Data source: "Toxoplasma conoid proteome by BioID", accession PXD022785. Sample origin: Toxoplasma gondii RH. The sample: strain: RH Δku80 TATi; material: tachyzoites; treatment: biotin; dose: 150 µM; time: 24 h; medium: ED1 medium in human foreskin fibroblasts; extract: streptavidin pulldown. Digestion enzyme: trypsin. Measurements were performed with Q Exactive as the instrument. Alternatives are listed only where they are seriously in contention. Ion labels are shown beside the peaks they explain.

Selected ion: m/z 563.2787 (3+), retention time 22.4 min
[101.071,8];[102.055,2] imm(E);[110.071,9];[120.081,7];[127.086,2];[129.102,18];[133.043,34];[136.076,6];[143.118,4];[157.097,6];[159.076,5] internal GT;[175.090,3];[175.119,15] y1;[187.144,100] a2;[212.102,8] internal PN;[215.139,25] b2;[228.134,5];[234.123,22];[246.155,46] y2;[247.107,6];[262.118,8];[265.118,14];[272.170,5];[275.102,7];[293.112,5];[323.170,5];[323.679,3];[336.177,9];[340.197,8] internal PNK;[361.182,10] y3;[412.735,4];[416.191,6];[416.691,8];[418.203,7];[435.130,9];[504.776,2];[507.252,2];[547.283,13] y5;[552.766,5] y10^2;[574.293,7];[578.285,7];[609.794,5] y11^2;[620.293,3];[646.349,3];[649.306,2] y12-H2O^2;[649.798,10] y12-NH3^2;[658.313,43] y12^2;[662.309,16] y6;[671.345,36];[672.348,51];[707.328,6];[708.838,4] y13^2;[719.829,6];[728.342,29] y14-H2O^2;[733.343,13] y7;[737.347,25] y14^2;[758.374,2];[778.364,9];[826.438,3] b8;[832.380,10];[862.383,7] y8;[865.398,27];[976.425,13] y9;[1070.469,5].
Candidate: TLGTPNKNEADSVDAR
How sure: 99%
Mods: none
Precursor error: -1.8 ppm
Precursor neutral mass: 1686.814 Da
Order not shown by the fragments: T1-L2, S12-V13